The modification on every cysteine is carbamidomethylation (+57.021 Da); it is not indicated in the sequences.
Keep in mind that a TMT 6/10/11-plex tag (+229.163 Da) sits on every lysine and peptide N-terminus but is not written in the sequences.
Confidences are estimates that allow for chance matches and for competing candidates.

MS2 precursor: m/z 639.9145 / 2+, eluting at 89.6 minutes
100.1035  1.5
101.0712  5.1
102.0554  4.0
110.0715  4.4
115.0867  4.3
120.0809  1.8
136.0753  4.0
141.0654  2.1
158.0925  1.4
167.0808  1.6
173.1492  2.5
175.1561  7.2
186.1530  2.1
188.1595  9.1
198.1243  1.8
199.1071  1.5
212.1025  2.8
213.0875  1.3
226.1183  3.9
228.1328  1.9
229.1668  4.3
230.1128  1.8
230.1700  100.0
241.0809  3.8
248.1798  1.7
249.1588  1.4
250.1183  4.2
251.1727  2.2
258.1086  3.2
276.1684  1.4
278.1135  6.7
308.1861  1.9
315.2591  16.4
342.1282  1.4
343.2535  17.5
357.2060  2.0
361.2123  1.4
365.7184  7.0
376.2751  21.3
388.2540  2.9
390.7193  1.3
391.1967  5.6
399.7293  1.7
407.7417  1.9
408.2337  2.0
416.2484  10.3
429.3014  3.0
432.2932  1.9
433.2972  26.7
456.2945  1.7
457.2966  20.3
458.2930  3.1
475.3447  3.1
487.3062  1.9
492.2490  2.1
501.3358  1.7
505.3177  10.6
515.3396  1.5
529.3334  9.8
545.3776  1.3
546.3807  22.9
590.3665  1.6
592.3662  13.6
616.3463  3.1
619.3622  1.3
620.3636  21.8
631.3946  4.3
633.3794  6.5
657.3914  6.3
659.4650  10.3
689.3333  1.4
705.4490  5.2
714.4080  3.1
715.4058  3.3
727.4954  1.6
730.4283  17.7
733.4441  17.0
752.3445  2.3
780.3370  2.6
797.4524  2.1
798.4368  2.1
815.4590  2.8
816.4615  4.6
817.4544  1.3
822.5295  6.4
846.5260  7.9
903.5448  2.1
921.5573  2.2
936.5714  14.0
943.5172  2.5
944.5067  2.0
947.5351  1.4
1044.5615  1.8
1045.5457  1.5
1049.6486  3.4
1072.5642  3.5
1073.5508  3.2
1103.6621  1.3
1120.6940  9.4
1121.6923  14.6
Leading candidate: INYIIGK (prob. 0.98)
Modifications: only the fixed ones; Elemental formula: C55[13C]8H105N11[15N]2O14; Theoretical neutral mass: 1277.8113 Da; Mass error: +2.5 ppm; Intensity explained: 55%; Bond coverage: 6 of 6; Order not fixed by the main ion series: none
Fragment annotation: 136.0753 immonium Y; 230.1700 whole tag; 315.2591 a1; 343.2535 b1; 376.2751 y1; 391.1967 int(NYI); 429.3014 a2; 433.2972 y2; 457.2966 b2; 546.3807 y3; 592.3662 a3; 620.3636 b3; 631.3946 p-17(2+); 659.4650 y4; 705.4490 a4; 733.4441 b4; 822.5295 y5; 846.5260 b5; 903.5448 b6; 936.5714 y6
Probable co-eluting peptide: WLQGTQELPQEK, 3+, precursor 639.03. Ions: 505.3177 y2; 529.3334 b2; 633.3794 y3; 657.3914 b3; 714.4080 b4; 730.4283 y4; 815.4590 b5; 943.5172 b6; 1072.5642 b7

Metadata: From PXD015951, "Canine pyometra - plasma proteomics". Taxon: Canis lupus familiaris. The peptides come from proteins digested with trypsin. The measurements were made on Q Exactive Plus.